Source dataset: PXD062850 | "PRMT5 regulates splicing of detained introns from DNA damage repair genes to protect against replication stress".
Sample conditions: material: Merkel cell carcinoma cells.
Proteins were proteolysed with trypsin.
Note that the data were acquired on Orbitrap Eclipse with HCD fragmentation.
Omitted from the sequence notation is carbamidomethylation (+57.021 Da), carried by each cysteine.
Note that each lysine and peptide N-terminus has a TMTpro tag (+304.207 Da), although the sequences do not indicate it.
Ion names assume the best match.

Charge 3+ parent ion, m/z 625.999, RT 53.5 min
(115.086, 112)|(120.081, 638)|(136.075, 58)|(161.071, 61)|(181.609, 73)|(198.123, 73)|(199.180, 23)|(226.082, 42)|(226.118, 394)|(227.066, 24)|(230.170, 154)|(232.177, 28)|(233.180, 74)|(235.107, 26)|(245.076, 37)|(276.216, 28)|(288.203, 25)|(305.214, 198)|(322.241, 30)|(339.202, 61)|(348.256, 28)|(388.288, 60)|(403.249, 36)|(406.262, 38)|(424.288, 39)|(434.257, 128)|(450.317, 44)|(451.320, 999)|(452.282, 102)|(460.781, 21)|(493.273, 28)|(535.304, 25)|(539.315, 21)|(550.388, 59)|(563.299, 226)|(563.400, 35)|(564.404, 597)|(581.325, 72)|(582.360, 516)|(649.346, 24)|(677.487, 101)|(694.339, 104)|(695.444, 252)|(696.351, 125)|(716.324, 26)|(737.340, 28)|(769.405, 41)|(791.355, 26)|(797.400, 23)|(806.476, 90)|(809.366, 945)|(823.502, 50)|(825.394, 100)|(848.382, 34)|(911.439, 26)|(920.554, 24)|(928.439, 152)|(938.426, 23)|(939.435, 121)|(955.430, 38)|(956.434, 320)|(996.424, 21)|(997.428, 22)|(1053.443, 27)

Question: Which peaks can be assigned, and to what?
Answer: 451.320 (y1); 582.360 (y2); 695.444 (y3); 823.502 (y4); 920.554 (y5); 460.781 (y5^2); 434.257 (b1); 563.299 (b2); 694.339 (b3); 809.366 (b4); 956.434 (b5); 806.476 (y4-NH3); 791.355 (b4-H2O); 938.426 (b5-H2O); 406.262 (a1); 535.304 (a2); 928.439 (a5); 198.123 (int(PQ-CO)); 226.118 (int(PQ)); 339.202 (int(PQL)); 120.081 (imm(F)); 305.214 (whole tag)

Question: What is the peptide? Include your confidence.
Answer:
* EEMDFPQLMK 99%

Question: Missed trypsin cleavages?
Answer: No site was missed.

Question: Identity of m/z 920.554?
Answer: m/z 920.554 is due to y5, that is, the last 5 residues (PQLMK), charge 1+.